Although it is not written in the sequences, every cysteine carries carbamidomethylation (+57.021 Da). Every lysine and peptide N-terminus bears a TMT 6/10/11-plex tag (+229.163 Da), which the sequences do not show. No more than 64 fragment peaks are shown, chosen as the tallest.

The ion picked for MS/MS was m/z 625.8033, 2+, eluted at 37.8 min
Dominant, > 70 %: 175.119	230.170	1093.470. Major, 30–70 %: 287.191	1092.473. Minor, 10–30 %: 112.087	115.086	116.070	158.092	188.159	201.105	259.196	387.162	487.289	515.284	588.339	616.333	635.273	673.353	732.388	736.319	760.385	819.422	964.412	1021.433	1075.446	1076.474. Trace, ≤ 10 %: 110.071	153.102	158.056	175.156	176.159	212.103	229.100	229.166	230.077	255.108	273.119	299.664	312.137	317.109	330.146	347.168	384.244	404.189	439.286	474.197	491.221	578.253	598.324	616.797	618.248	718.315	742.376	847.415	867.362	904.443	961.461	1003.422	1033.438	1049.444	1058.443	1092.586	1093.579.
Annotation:
- imm(R-NH3), 112.087
- y1-NH3, 158.092
- y1, 175.119
- int. PM-CO, 201.105
- int. PM, 229.100
- int. GGD, 230.077
- tag ion, 230.170
- a1, 259.196
- y2-NH3, 273.119
- b1, 287.191
- int. PMT-H2O, 312.137
- int. SGGD, 317.109
- int. PMT, 330.146
- y3, 347.168
- b2, 384.244
- y4-NH3, 387.162
- y4, 404.189
- y5-NH3, 474.197
- a3, 487.289
- y5, 491.221
- b3, 515.284
- y6, 578.253
- a4, 588.339
- b4-H2O, 598.324
- b4, 616.333
- parent-H2O++, 616.797
- y7-NH3, 618.248
- y7, 635.273
- b5, 673.353
- y8-H2O, 718.315
- a6, 732.388
- y8, 736.319
- b6-H2O, 742.376
- b6, 760.385
- a7, 819.422
- b7, 847.415
- y9, 867.362
- b8, 904.443
- b9, 961.461
- y10, 964.412
Candidates:
#1 GPMTGSSGGDR	almost certain, 99%
PTMs: only the fixed ones; Formula: C46[13C]4H84N15[15N]O19S; Precursor error: -0.3 ppm; Explained intensity: 66%; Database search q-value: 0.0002; Protein: TATA-binding protein-associated factor 2N (TAF15, Q92804); Organism: Homo sapiens; Observed mass: 1249.592 Da; Stretches of unproven order: none

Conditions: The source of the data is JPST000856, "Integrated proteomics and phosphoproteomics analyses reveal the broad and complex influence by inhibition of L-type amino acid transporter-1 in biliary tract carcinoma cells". Material from Homo sapiens was analysed. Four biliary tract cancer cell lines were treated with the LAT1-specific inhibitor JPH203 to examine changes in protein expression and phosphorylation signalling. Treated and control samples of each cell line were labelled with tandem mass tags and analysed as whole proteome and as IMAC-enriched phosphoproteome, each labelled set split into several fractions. Recorded for this sample: strain: KKU-213; material: biliary tract cancer cells; extract: whole proteome. Digestion of the proteins employed trypsin. Data acquired on Q Exactive.